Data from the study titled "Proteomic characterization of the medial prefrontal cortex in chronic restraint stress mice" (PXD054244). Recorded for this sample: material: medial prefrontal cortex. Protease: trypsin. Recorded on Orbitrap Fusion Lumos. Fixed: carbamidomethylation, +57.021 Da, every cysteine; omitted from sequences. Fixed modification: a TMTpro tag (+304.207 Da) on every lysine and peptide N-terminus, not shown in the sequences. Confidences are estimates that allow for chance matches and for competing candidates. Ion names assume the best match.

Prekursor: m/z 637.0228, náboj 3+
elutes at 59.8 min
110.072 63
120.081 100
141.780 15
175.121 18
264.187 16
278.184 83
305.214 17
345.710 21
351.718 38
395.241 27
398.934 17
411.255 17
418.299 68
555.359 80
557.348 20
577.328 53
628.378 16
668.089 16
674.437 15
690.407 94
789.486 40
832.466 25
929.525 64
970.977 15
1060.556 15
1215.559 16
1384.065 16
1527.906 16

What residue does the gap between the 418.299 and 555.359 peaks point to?
A difference of 137.060 is observed; it matches histidine (H), residue mass 137.059.

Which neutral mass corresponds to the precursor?
Mass (neutral) 1908.047 Da, computed as (m/z − 1.00728) × 3.

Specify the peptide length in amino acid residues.
14 amino acid residues.

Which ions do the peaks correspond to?
Imm-H 110.072; Imm-F 120.081; y1 175.121; b2++ 278.184; whole tag 305.214; b3++ 351.718; b1 418.299; b2 555.359; y5 557.348; y6 628.378; a3 674.437; y8 832.466; y9 929.525; y10 1060.556

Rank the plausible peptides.
  LHFFMPGFAPLTAR, firm, 99%

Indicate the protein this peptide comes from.
Tubulin beta-3 chain (Tubb3, Q9ERD7), residues 263 to 276; number of other genes with the same peptide: 1.

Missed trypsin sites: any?
Zero.

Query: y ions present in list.
y1, y5, y6, y8, y9 and y10.

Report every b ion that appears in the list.
b1, b2 and b3.